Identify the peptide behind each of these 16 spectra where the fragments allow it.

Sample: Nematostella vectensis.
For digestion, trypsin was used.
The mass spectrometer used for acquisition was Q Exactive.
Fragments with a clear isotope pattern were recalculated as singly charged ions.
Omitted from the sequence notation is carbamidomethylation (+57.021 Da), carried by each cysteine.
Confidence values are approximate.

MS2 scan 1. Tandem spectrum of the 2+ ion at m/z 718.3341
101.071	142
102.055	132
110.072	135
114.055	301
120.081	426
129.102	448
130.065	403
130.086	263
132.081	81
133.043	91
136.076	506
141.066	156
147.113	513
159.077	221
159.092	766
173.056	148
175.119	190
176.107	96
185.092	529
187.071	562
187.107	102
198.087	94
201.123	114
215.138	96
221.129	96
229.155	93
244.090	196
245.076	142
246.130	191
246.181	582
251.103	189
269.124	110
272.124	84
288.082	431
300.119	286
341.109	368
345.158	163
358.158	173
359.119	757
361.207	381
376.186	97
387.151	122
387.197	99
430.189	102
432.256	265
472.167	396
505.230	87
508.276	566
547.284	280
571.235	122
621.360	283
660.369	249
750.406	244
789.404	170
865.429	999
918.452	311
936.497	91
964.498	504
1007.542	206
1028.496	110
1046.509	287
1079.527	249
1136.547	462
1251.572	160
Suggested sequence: (+42.01)-AADGDVDELFDVK
ID confidence: almost certain, 99%
Alternative assignments: none close
Formula: C62H94N14O25 | Calculated mass: 1434.6515 Da | Precursor neutral mass: 1434.654 Da
Peak identities: imm(E) at 102.055, b1 at 114.055, imm(F) at 120.081, y1-H2O at 129.102, y1-NH3 at 130.086, y1 at 147.113, internal AD-CO at 159.077, internal DG at 173.056, b2 at 185.092, internal AD at 187.071, y2-NH3 at 229.155, internal DE at 245.076, y2 at 246.181, a3 at 272.124, internal DGD at 288.082, b3 at 300.119, internal DEL at 358.158, internal ADGD at 359.119, y3 at 361.207, internal LFD at 376.186, internal DGDV at 387.151, b5 at 472.167, internal DELF at 505.230, y4 at 508.276, b6 at 571.235, y5 at 621.360, y6 at 750.406, y7 at 865.429, y8 at 964.498, y9 at 1079.527, y10 at 1136.547, y11 at 1251.572

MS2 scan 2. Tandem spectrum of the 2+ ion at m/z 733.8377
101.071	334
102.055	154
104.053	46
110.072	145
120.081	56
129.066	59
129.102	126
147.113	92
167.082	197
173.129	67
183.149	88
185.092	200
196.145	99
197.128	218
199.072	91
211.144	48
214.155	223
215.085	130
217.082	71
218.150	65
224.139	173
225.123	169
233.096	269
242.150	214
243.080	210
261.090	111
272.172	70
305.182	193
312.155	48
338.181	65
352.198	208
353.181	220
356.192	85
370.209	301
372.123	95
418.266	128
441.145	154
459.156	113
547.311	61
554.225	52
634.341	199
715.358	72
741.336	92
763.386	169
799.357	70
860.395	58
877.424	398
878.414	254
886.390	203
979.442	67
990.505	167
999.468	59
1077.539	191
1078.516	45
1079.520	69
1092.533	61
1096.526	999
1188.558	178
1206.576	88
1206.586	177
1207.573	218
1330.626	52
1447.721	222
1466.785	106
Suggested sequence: EMESLNESELSAK
ID confidence: almost certain, 99%
Alternative assignments: none close
Formula: C59H99N15O26S | Calculated mass: 1465.6606 Da | Precursor neutral mass: 1465.661 Da
Peak identities: a1 at 102.055, imm(M) at 104.053, y1-H2O at 129.102, y1 at 147.113, y2 at 218.150, a2 at 233.096, b2-H2O at 243.080, b2 at 261.090, y3 at 305.182, b3-H2O at 372.123, y4 at 418.266, b4-H2O at 459.156, y5 at 547.311, y6 at 634.341, y7 at 763.386, y8-NH3 at 860.395, y8 at 877.424, y9 at 990.505, y10 at 1077.539, y11 at 1206.586

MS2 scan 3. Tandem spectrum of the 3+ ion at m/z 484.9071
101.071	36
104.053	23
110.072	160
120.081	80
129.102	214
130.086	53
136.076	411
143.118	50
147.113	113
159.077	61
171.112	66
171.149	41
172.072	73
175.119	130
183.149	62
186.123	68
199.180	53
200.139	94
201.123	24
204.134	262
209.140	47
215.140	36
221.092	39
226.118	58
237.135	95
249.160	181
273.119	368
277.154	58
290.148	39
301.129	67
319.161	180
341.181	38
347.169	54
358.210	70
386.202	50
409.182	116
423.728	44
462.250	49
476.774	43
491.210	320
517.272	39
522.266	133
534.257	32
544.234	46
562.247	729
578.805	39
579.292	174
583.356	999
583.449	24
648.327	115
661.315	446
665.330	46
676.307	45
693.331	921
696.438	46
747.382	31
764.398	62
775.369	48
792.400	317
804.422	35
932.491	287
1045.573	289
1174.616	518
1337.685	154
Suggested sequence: HVGDLGNVVAGDDGK
ID confidence: almost certain, 99%
Alternative assignments: none close
Formula: C60H97N19O23 | Calculated mass: 1451.7005 Da | Precursor neutral mass: 1451.699 Da
Peak identities: imm(H) at 110.072, y1-H2O at 129.102, y1-NH3 at 130.086, internal LG-CO at 143.118, y1 at 147.113, internal LG at 171.112, internal GN at 172.072, y2-H2O at 186.123, y2 at 204.134, a2 at 209.140, b2 at 237.135, b6^2 at 290.148, y3 at 319.161, b7^2 at 347.169, b4 at 409.182, y5 at 491.210, b5 at 522.266, y6-H2O at 544.234, y6 at 562.247, b6 at 579.292, y7 at 661.315, b7-NH3 at 676.307, b7 at 693.331, b8-NH3 at 775.369, b8 at 792.400

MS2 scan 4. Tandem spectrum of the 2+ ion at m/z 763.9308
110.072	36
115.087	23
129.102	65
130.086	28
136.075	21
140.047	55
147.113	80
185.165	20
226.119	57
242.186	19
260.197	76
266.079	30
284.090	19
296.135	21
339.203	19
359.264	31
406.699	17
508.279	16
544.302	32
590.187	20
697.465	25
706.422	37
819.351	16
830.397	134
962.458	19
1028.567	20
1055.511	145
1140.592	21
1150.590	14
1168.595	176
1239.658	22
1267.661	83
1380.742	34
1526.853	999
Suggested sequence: DRGISETAPQLVIK
ID confidence: highly likely, 90%
Alternative assignments: none close
Formula: C66H115N19O22 | Calculated mass: 1525.8464 Da | Precursor neutral mass: 1525.847 Da
Peak identities: y1-H2O at 129.102, y1-NH3 at 130.086, y1 at 147.113, y2-H2O at 242.186, y2 at 260.197, internal PQL at 339.203, y3 at 359.264, b8-H2O^2 at 406.699, y6 at 697.465, y13^2 at 706.422, b8 at 830.397, b10 at 1055.511, a11 at 1140.592, b11-H2O at 1150.590, b11 at 1168.595, b12 at 1267.661, b13 at 1380.742, prec at 1526.853

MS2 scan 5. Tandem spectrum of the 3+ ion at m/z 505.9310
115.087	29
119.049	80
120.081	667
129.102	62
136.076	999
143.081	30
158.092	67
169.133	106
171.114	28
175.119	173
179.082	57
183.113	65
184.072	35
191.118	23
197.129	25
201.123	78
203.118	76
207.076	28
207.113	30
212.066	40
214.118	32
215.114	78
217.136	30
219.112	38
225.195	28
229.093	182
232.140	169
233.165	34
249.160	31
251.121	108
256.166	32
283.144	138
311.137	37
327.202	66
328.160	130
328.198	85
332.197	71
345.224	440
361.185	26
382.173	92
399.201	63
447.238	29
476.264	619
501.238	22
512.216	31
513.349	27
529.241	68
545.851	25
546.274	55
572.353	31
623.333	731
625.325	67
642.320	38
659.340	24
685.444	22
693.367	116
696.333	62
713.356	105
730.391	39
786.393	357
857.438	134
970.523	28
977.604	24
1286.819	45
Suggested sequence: NNVAFLAYFMLGR
ID confidence: almost certain, 99%
Alternative assignments: none close
Formula: C71H106N18O17S | Calculated mass: 1514.7704 Da | Precursor neutral mass: 1514.771 Da
Peak identities: imm(F) at 120.081, imm(Y) at 136.076, y1-NH3 at 158.092, internal VA at 171.114, y1 at 175.119, internal AF-CO at 191.118, b2-NH3 at 212.066, internal NV at 214.118, y2-NH3 at 215.114, internal AF at 219.112, b2 at 229.093, y2 at 232.140, b3-NH3 at 311.137, b3 at 328.160, y3-NH3 at 328.198, internal AFL at 332.197, y3 at 345.224, b4-NH3 at 382.173, b4 at 399.201, y4 at 476.264, b5-NH3 at 529.241, b5 at 546.274, y5 at 623.333, b6-NH3 at 642.320, b6 at 659.340, b7-NH3 at 713.356, b7 at 730.391, y6 at 786.393, y7 at 857.438, y8 at 970.523

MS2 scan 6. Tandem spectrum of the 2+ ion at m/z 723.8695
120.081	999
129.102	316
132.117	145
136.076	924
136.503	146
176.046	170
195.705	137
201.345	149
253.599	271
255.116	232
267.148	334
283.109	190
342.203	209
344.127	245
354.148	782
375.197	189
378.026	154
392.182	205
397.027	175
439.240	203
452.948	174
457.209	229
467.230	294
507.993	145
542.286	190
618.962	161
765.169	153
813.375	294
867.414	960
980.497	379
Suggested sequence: QRCFKFLYER
ID confidence: about even, 60%
Alternative assignments: none close
Precursor neutral mass: 1445.724 Da
Peak identities: imm(F) at 120.081, imm(Y) at 136.076, y3 at 467.230, b6 at 867.414, b7 at 980.497

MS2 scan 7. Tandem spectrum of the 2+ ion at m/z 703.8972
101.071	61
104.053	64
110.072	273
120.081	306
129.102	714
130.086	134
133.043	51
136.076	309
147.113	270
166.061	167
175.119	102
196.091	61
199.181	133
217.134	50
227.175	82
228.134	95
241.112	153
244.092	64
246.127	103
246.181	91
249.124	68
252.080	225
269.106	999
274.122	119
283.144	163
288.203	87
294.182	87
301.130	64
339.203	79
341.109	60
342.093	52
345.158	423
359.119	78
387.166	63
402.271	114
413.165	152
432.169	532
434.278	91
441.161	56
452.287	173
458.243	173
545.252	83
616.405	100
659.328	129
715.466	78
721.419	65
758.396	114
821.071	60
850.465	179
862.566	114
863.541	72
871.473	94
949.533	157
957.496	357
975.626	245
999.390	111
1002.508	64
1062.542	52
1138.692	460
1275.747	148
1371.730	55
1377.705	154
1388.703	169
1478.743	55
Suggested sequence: MHYIFVTLGVVK
ID confidence: almost certain, 99%
Alternative assignments: none close
Formula: C68H107N15O15S | Calculated mass: 1405.7792 Da | Precursor neutral mass: 1405.780 Da
Peak identities: imm(M) at 104.053, imm(H) at 110.072, imm(F) at 120.081, y1-H2O at 129.102, y1-NH3 at 130.086, imm(Y) at 136.076, y1 at 147.113, a2 at 241.112, y2 at 246.181, b2 at 269.106, internal HY at 301.130, y4 at 402.271, b3 at 432.169, b4 at 545.252, y6 at 616.405, y7 at 715.466, y9 at 975.626, b9 at 1062.542, y10 at 1138.692, y11 at 1275.747

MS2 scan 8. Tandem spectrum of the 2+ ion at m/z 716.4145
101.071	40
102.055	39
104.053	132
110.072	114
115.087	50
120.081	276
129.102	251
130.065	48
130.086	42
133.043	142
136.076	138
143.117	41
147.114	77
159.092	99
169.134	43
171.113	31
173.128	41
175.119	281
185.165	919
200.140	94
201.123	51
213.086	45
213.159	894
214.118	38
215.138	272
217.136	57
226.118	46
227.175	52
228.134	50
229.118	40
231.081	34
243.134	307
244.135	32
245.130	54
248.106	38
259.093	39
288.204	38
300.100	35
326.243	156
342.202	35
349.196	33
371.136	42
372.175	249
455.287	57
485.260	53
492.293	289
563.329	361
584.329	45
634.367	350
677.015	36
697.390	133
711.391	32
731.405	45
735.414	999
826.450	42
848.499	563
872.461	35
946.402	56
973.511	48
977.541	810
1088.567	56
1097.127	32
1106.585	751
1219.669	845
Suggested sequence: VILEELTAAGFLR
ID confidence: almost certain, 99%
Alternative assignments: none close
Formula: C66H110N16O19 | Calculated mass: 1430.8133 Da | Precursor neutral mass: 1430.814 Da
Peak identities: imm(E) at 102.055, imm(F) at 120.081, y1 at 175.119, a2 at 185.165, b2 at 213.159, internal LT at 215.138, internal IL at 227.175, internal LE at 243.134, internal EE at 259.093, y2 at 288.204, b3 at 326.243, internal LEE at 372.175, b4 at 455.287, internal ILEE at 485.260, y4 at 492.293, y5 at 563.329, b5 at 584.329, y6 at 634.367, y7 at 735.414, y8 at 848.499, y9 at 977.541, y10-H2O at 1088.567, y10 at 1106.585, y11 at 1219.669

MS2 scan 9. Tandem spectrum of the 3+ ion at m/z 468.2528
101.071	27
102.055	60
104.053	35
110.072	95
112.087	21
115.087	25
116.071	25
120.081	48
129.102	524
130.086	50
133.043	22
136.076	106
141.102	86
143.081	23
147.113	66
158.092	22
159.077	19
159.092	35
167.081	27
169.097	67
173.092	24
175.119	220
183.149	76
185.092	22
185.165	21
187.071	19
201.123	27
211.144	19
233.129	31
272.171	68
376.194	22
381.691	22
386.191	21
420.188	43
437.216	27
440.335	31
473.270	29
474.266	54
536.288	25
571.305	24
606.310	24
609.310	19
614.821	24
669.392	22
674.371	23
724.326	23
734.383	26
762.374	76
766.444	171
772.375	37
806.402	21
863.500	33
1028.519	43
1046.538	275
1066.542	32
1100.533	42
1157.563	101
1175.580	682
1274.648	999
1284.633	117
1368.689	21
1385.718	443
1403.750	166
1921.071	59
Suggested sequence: KVEQRPEVFDR
ID confidence: almost certain, 99%
Alternative assignments: none close
Formula: C61H99N19O19 | Calculated mass: 1401.7365 Da | Precursor neutral mass: 1401.737 Da
Peak identities: imm(Q) at 101.071, imm(E) at 102.055, imm(R-NH3) at 112.087, imm(F) at 120.081, y1-NH3 at 158.092, y1 at 175.119, b2-NH3 at 211.144, y6^2 at 381.691, y3-NH3 at 420.188, y3 at 437.216, y4 at 536.288, b10-NH3^2 at 606.310, b10^2 at 614.821, y6 at 762.374, y8-H2O at 1028.519, y8 at 1046.538, y9-H2O at 1157.563, y9 at 1175.580, y10 at 1274.648

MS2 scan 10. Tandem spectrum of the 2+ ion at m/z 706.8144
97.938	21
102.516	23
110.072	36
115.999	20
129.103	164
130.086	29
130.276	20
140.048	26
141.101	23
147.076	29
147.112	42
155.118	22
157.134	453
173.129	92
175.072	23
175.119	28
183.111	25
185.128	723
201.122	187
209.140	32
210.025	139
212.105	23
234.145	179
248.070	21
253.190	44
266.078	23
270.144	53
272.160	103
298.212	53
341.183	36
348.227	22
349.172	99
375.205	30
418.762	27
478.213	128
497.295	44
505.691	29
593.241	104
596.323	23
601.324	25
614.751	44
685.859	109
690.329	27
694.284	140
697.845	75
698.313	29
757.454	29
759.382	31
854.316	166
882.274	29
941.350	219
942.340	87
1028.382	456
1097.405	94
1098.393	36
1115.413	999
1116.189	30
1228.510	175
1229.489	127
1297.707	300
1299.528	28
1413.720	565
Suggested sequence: IAQVMM(+15.99)TCGEEK
ID confidence: about even, 50%
Alternative assignments: IAQVM(+15.99)MTCGEEK, about even, 40%
The doubt is over which residue is modified.
Precursor neutral mass: 1411.614 Da
Peak identities (first sequence): y1-H2O at 129.103, y1-NH3 at 130.086, y1 at 147.112, a2 at 157.134, b2 at 185.128, y10^2 at 614.751, b6 at 690.329, y10 at 1228.510, y11 at 1299.528

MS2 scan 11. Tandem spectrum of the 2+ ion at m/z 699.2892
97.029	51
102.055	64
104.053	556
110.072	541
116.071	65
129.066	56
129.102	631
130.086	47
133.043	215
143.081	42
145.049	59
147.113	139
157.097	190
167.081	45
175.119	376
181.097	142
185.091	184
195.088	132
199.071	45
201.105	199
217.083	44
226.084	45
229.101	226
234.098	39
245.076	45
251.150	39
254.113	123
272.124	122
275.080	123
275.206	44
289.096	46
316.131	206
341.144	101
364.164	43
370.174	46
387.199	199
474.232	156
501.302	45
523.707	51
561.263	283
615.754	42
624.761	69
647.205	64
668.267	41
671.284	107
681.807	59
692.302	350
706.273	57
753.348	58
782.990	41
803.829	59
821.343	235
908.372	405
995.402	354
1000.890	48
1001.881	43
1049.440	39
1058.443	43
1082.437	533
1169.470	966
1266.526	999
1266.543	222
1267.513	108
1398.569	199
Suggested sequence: MPSSSSEMSSPDR
ID confidence: almost certain, 99%
Alternative assignments: none close
Formula: C53H88N16O24S2 | Calculated mass: 1396.5599 Da | Precursor neutral mass: 1396.564 Da
Peak identities: imm(E) at 102.055, imm(M) at 104.053, internal PS-CO at 157.097, internal PS-H2O at 167.081, y1 at 175.119, internal PS at 185.091, internal SE-H2O at 199.071, a2 at 201.105, internal SE at 217.083, b2 at 229.101, internal PSS-H2O at 254.113, internal PSS at 272.124, b3 at 316.131, y3-NH3 at 370.174, y3 at 387.199, y4 at 474.232, y5 at 561.263, y12-H2O^2 at 624.761, y6 at 692.302, b7 at 706.273, y7 at 821.343, y8 at 908.372, y9 at 995.402, y10 at 1082.437, y11 at 1169.470, y12 at 1266.526

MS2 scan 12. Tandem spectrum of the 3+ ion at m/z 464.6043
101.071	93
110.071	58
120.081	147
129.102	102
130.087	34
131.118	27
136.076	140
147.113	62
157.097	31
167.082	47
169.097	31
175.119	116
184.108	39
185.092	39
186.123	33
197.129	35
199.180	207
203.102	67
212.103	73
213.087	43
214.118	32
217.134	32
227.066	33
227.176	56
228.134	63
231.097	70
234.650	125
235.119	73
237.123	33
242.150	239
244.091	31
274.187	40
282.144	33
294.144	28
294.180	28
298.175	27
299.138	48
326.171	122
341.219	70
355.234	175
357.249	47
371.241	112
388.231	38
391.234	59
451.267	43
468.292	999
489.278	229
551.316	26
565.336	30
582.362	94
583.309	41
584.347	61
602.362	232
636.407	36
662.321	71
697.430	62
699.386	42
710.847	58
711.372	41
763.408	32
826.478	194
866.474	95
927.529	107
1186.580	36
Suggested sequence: IQILNVQDPPVR
ID confidence: almost certain, 99%
Alternative assignments: none close
Formula: C62H106N18O18 | Calculated mass: 1390.7932 Da | Precursor neutral mass: 1390.791 Da
Peak identities: imm(Q) at 101.071, y1 at 175.119, y3^2 at 186.123, y4^2 at 234.650, b2 at 242.150, y2 at 274.187, internal PPV at 294.180, internal ILN at 341.219, b3 at 355.234, y3 at 371.241, y4-NH3 at 451.267, y4 at 468.292, b5-NH3 at 565.336, b5 at 582.362, y6 at 711.372

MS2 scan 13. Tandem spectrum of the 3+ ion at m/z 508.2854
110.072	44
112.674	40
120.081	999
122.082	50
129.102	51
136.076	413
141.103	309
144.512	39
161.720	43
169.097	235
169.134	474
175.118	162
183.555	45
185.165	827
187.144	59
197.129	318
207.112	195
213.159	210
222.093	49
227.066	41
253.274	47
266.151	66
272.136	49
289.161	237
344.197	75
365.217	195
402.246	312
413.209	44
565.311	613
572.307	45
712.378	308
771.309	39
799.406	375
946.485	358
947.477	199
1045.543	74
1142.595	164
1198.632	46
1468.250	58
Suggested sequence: LVPAPVFSFYLNR
ID confidence: almost certain, 99%
Alternative assignments: none close
Formula: C75H111N17O17 | Calculated mass: 1521.8344 Da | Precursor neutral mass: 1521.834 Da
Peak identities: imm(F) at 120.081, imm(Y) at 136.076, internal PA-CO at 141.103, internal PA at 169.097, internal VP-CO at 169.134, y1 at 175.118, a2 at 185.165, internal VP at 197.129, b2 at 213.159, internal PAP at 266.151, y2-NH3 at 272.136, y2 at 289.161, internal PVF at 344.197, internal VPAP at 365.217, y3 at 402.246, y4 at 565.311, y5 at 712.378, y6 at 799.406, y7 at 946.485, y8 at 1045.543, y9 at 1142.595

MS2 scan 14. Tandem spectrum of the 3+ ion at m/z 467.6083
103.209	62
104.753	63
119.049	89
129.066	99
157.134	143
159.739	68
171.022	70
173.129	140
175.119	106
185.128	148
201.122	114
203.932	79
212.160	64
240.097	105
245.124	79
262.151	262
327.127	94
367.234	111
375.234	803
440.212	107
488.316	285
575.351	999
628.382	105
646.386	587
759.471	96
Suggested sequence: EQSILALASLLSR
ID confidence: almost certain, 99%
Alternative assignments: none close
Formula: C61H109N17O20 | Calculated mass: 1399.8035 Da | Precursor neutral mass: 1399.803 Da
Peak identities: internal LA-CO at 157.134, internal SI-CO at 173.129, y1 at 175.119, internal LA at 185.128, internal SI at 201.122, b2-H2O at 240.097, y2-NH3 at 245.124, y2 at 262.151, b3-H2O at 327.127, y3 at 375.234, b4-H2O at 440.212, y4 at 488.316, y5 at 575.351, y6-H2O at 628.382, y6 at 646.386, y7 at 759.471

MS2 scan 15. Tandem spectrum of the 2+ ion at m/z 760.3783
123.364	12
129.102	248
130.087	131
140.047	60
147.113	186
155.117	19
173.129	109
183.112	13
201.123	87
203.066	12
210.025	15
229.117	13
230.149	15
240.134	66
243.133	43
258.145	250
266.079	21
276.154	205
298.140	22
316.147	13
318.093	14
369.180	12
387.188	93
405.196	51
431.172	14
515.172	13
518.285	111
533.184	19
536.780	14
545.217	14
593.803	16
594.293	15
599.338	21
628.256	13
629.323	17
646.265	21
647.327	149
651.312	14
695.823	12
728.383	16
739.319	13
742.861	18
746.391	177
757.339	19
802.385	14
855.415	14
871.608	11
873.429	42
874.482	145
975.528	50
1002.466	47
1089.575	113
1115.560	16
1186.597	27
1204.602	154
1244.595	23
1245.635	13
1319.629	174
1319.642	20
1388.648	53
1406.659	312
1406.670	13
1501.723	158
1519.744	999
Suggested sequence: LSDDNTKVELEEK
ID confidence: almost certain, 99%
Alternative assignments: none close
Formula: C63H106N16O27 | Calculated mass: 1518.7413 Da | Precursor neutral mass: 1518.742 Da
Peak identities: y1-H2O at 129.102, y1-NH3 at 130.087, y1 at 147.113, a2 at 173.129, b2-H2O at 183.112, b2 at 201.123, internal SD at 203.066, internal VE at 229.117, internal TK at 230.149, internal EL at 243.133, y2-H2O at 258.145, y2 at 276.154, b3-H2O at 298.140, b3 at 316.147, internal SDD at 318.093, y3-H2O at 387.188, y3 at 405.196, b4 at 431.172, y4 at 518.285, y9-NH3^2 at 536.780, b5 at 545.217, y10-H2O^2 at 593.803, y10-NH3^2 at 594.293, b6-H2O at 628.256, y5-H2O at 629.323, b6 at 646.265, y5 at 647.327, y11-H2O^2 at 651.312, y6-H2O at 728.383, y6 at 746.391, b7-NH3 at 757.339, b8-H2O at 855.415, b8 at 873.429, y7 at 874.482, y8 at 975.528, b9 at 1002.466, y9 at 1089.575, b10 at 1115.560, y10-H2O at 1186.597, y10 at 1204.602, b11 at 1244.595, y11 at 1319.629, y12-H2O at 1388.648, y12 at 1406.670, prec at 1519.744

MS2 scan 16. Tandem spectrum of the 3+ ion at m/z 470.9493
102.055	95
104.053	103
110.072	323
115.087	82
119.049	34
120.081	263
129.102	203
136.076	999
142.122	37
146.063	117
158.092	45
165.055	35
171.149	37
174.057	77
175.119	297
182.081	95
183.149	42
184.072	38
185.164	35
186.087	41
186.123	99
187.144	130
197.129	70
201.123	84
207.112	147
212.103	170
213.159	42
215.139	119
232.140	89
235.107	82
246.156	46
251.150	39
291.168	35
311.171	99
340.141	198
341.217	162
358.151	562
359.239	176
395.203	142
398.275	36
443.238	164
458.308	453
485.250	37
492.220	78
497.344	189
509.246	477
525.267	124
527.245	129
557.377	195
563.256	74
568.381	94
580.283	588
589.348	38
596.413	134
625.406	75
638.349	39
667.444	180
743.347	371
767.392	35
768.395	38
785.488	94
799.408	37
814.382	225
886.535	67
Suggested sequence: LTPNVTDIVVIAR
ID confidence: almost certain, 99%
Alternative assignments: none close
Formula: C63H111N17O19 | Calculated mass: 1409.8242 Da | Precursor neutral mass: 1409.826 Da
Peak identities: y1-NH3 at 158.092, y1 at 175.119, a2 at 187.144, b2-H2O at 197.129, b2 at 215.139, y2 at 246.156, y3 at 359.239, y4 at 458.308, y5 at 557.377, y7 at 785.488, y8 at 886.535